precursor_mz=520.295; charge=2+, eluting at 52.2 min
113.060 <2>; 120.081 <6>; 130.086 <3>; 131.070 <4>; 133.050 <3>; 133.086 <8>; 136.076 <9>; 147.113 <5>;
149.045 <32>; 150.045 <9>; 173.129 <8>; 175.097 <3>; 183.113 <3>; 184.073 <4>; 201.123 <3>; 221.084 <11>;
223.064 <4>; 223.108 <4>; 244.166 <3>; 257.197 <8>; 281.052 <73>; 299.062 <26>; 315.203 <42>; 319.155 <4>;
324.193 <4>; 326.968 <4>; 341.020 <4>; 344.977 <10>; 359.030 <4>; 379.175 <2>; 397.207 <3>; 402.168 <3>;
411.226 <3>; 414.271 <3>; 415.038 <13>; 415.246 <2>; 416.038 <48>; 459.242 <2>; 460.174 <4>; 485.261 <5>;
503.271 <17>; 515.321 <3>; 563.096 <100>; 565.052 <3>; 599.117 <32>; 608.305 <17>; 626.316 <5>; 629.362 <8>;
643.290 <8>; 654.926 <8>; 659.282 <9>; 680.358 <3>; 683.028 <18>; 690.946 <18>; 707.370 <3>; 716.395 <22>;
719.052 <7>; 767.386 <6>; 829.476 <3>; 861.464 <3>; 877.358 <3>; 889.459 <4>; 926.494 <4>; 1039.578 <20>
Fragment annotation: y1-NH3 130.086; y1 147.113; a2 183.113; y2-NH3 201.123; y3 315.203; b3 324.193; b4 411.226; y4 414.271; y8²⁺ 415.246; y5 515.321; b6-H2O 608.305; b6 626.316; y6 629.362; b7-H2O 707.370; y7 716.395; y8 829.476; prec 1039.578
Putative peptide: (-17.03)-QVLSNTVPAK [99%]
PTMs: cyclisation to pyroglutamate on the N-terminus | Explained intensity: 21% | Protein: Kappa-casein (CSN3, P02668) | Protein positions: 98-107 | Residues whose order the peaks leave open: Q1-V2, P8-A9

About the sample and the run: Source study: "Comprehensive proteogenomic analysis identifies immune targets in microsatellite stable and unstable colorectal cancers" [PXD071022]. Sample species: Homo sapiens. Experimental condition: material: primary tumor tissue (colon); clinical group: gastrointestinal stromal tumor; extract: HLA class I peptides (W6/32 immunoprecipitation). There was no protease digestion in this experiment. The mass spectrometer used for acquisition was Orbitrap Ascend.